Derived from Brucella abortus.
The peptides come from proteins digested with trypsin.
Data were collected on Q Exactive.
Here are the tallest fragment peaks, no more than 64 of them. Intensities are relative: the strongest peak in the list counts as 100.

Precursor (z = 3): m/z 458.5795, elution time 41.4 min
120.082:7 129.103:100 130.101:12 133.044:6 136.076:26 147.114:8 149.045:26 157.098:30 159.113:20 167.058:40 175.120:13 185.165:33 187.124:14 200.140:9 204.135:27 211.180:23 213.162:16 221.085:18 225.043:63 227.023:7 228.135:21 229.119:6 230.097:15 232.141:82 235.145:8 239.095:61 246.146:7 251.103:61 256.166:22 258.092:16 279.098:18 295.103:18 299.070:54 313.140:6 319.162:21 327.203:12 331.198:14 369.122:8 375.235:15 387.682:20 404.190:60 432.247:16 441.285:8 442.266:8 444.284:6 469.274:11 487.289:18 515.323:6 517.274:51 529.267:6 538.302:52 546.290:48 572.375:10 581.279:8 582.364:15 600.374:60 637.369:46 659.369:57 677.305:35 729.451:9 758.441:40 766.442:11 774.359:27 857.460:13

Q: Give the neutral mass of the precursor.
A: The value is 1372.717 Da, the product of (m/z − 1.00728) and 3.

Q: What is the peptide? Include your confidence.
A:
* KGITSLPC(+57.02)IGDGR (confidence 99%)

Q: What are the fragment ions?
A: 232.141 y2, 404.190 y4, 600.374 b6, 517.274 y5, 677.305 y6, 774.359 y7, 387.682 y7^2, 487.289 b5, 582.364 b6-H2O, 175.120 y1, 857.460 b8, 469.274 b5-H2O, 572.375 a6, 235.145 b5-H2O^2, 133.044 imm. C(cam)
Probably mixed in: GVVLNLDGK (2+), giving 147.114 y1, 157.098 b2, 204.135 y2, 256.166 b3, 319.162 y3, 432.247 y4, 546.290 y5, 758.441 y7